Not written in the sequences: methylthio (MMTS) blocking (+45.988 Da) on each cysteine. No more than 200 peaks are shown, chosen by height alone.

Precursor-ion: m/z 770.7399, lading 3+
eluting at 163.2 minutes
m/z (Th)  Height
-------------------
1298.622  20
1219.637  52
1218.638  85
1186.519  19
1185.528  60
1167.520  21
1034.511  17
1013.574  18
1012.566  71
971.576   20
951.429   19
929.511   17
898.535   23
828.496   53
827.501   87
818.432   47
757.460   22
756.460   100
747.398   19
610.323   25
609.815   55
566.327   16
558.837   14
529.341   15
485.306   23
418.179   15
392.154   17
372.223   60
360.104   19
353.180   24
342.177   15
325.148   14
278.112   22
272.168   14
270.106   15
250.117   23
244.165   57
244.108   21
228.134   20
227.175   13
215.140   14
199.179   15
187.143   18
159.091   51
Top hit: GWVNEHIDSFINAAGTLLGAPK, probability 0.90
Mods: none
Molecular formula: C105H160N28O31
Precursor error: +7.5 ppm
Protein: Phospholipid:diacylglycerol acyltransferase (LRO1, P40345)
Protein positions: 350-371
Ions assigned:
| m/z | ion |
|---|---|
| 756.460 | y8 |
| 827.501 | y9 |
| 1012.566 | y11 |
| 1185.528 | b10 |
| 372.223 | y4 |
| 244.165 | y2 |
| 159.091 | imm W |
| 898.535 | y10 |
| 485.306 | y5 |
| 757.460 | y8 iso1 |
| 244.108 | b2 |
| 1167.520 | b10-H2O |
| 1298.622 | b11 |
| 228.134 | IN internal |
| 951.429 | b8 |
| 187.143 | TL-CO internal |
| 1013.574 | y11 iso1 |
| 199.179 | LL-CO internal |
| 215.140 | TL internal |
| 227.175 | LL internal |

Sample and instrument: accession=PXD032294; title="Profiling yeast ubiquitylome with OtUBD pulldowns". Source species: Saccharomyces cerevisiae. Recorded for this sample: material: whole cell lysate, affinity pulldown eluate; medium: YPD; time: mid-exponential phase. Proteolysis: trypsin. The peptides were measured on Q Exactive.